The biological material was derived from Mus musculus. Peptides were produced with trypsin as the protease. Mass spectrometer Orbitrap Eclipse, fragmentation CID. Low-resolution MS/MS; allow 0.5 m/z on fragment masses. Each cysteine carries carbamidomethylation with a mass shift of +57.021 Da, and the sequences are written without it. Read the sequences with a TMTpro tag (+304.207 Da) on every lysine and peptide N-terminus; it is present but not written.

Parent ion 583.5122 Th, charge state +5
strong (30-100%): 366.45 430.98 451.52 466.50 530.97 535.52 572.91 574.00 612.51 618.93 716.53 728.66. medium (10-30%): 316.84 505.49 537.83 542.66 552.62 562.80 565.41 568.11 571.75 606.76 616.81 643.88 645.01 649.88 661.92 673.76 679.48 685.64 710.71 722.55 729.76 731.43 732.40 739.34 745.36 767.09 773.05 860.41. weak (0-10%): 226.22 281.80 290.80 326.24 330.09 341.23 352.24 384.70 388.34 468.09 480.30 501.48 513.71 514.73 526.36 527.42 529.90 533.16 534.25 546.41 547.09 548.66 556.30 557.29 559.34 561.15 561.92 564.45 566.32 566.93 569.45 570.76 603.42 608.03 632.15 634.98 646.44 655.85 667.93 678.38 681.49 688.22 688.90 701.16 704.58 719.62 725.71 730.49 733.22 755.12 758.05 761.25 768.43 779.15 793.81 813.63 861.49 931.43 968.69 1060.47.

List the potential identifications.
TEPVEAEVESTPHPQPLSTEK
Conf.: very high, 99%
Alternatives: none close

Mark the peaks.
y1 at 451.52 | y3 at 681.49 | y10^2+ at 719.62 | y10^3+ at 480.30 | y12^2+ at 813.63 | y14^3+ at 618.93 | y16^3+ at 685.64 | y17^3+ at 728.66 | b2 at 535.52 | b4 at 731.43 | b4^2+ at 366.45 | b5^2+ at 430.98 | b6^2+ at 466.50 | b7^2+ at 530.97 | b11^2+ at 739.34 | b15^2+ at 968.69 | b4 iso1 at 732.40

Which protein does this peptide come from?
Band 4.1-like protein 3 (Epb41l3, Q9WV92), residues 669 to 689.

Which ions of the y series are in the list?
y1, y3, y10, y12, y14, y16 and y17.

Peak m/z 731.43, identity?
m/z 731.43 = b4; the first 4 residues (TEPV), charge 1+.